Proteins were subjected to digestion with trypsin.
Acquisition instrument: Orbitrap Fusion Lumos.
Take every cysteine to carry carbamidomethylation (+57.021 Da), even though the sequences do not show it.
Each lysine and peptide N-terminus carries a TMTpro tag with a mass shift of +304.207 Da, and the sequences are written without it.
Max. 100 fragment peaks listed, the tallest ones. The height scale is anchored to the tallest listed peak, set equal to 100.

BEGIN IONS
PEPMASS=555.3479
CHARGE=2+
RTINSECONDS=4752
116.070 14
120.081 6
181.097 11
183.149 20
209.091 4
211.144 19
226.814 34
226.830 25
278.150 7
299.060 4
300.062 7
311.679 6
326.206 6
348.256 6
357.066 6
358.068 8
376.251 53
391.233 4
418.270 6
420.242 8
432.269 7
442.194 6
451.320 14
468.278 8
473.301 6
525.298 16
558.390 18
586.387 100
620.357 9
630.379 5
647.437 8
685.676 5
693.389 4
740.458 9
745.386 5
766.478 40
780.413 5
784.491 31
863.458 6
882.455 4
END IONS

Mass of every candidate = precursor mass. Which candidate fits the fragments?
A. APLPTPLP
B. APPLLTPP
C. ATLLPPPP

APLPTPLP, labeled A. Compare the matched b and y ions: 6 for A, 3 for B and 2 for C.

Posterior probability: 90%
Assigned peaks: b3 = 586.387, b1 = 376.251, b5-H2O = 766.478, b5 = 784.491, y2-H2O = 211.144, a3 = 558.390, y1 = 116.070, y3 = 326.206, b2 = 473.301, a1 = 348.256